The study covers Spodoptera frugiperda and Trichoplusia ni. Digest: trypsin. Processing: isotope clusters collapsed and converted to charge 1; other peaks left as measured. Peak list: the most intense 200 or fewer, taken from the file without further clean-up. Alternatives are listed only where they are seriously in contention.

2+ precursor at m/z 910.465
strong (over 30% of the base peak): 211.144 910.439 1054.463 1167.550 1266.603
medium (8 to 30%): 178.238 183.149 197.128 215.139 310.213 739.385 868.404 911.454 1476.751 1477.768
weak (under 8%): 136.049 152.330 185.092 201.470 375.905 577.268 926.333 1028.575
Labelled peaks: y4 (577.268), y7 +GPH (868.404), y9 +GE (1054.463), y10 +L (1167.550), y11 +V (1266.603), y13 +PL (1476.751), b2 +IT (215.139), b2-18 (197.128), internal-PL-28 (183.149), internal-PL (211.144), internal-PLV (310.213)
Top candidate: ITEPLVLGEGPHWDEK
Confidence: 0.90
Chemical formula: C83H126N20O26; Calculated mass: 1818.9152 Da; Share of listed intensity explained: 66%; Bonds covered: 7 of 15; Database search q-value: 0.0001; Measured neutral mass: 1818.915 Da